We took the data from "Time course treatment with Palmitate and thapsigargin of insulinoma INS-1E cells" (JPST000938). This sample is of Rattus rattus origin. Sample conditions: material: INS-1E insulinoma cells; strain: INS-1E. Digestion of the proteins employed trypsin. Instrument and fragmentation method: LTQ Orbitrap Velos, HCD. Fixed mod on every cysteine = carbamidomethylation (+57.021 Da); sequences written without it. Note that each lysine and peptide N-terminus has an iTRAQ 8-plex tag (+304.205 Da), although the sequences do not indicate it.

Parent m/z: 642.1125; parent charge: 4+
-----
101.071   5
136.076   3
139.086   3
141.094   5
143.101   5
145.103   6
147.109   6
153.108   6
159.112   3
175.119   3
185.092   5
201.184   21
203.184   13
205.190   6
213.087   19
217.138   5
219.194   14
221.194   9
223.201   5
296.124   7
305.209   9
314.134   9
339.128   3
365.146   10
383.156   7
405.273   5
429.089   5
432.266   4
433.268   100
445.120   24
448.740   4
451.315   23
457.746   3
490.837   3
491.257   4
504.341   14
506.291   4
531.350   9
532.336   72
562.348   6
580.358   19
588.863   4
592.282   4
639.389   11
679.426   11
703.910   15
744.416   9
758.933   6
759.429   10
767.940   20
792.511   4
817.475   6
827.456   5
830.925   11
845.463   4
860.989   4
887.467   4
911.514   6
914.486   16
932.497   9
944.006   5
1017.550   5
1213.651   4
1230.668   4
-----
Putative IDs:
1. QVPDTSVQETDRILVEK (99%)
Mods: only the fixed ones
Precursor error: -2.4 ppm
Explained intensity: 71%
Protein: ER membrane protein complex subunit 4 (Emc4, A6HP48)
Order not shown by the fragments: P3-D4
Peak labels: y1 (451.315) | y2 (580.358) | y3 (679.426) | y4 (792.511) | y6 2+ (531.350) | y7 2+ (588.863) | y8 2+ (639.389) | y9 2+ (703.910) | y10 2+ (767.940) | y11 2+ (817.475) | y12 2+ (860.989) | y13 2+ (911.514) | y15 2+ (1017.550) | b1 (433.268) | b2 (532.336) | b4 (744.416) | b5 (845.463) | b6 (932.497) | b12 2+ (830.925) | b13 2+ (887.467) | b14 2+ (944.006) | y2-H2O (562.348) | y10-H2O 2+ (758.933) | y10-NH3 2+ (759.429) | b5-H2O (827.456) | b6-H2O (914.486) | a1 (405.273) | a2 (504.341) | internal PD-CO (185.092) | internal PD (213.087) | internal PDT-H2O (296.124) | internal PDT (314.134) | imm Q (101.071) | whole tag (305.209)